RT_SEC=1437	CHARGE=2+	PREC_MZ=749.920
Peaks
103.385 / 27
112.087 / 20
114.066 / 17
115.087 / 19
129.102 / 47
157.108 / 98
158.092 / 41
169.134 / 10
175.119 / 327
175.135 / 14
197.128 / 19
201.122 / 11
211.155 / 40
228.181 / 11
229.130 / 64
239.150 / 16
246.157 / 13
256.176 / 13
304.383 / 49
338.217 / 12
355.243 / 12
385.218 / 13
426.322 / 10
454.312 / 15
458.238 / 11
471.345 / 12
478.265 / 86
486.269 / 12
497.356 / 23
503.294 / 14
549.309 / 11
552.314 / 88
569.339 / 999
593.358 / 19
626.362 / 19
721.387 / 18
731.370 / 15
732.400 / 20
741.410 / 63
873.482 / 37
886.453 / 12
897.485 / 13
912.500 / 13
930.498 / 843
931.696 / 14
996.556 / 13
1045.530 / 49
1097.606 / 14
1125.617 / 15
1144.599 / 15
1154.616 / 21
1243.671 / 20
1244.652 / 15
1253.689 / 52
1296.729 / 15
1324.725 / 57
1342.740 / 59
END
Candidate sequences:
1) RVVVDGPSSVTGVAR | 99%
Modifications: none; Matched intensity: 86%; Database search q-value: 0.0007; Protein: Large ribosomal subunit protein eL14 domain-containing protein (PCOR1329_LOCUS5864, A0ABN9Q0M9); Neutral mass: 1497.825 Da; Stretches of unproven order: P7-S9
Identified fragments: 175.119 (y_1), 246.157 (y_2), 503.294 (y_5), 873.482 (y_9), 930.498 (y_10), 1045.530 (y_11), 1144.599 (y_12), 1243.671 (y_13), 1342.740 (y_14), 256.176 (b_2), 355.243 (b_3), 454.312 (b_4), 569.339 (b_5), 626.362 (b_6), 897.485 (b_9), 996.556 (b_10), 1097.606 (b_11), 549.309 (b_11^2), 1154.616 (b_12), 1253.689 (b_13), 1324.725 (b_14), 157.108 (y_1-18), 158.092 (y_1-17), 229.130 (y_2-17), 385.218 (y_4-17), 486.269 (y_5-17), 912.500 (y_10-18), 239.150 (b_2-17), 338.217 (b_3-17), 552.314 (b_5-17), 228.181 (a_2), 426.322 (a_4), 1296.729 (a_14), 741.410 (prec-17^2), 201.122 (internal-VT), 112.087 (imm(R-17))

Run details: Species: Prorocentrum donghaiense. Trypsin digestion, Strata-X C18 desalting, high-pH reversed-phase fractionation into 10 fractions, each analysed twice by nano-LC-MS/MS on a Q Exactive HF, data-dependent top-30 acquisition, label-free. The sample: material: cells (field phytoplankton); setting: coastal sea, dinoflagellate bloom area; extract: tryptic peptides, high-pH reversed-phase fraction. Enzyme: trypsin. Mass spectrometer: Q Exactive HF. Fragmentation method: HCD.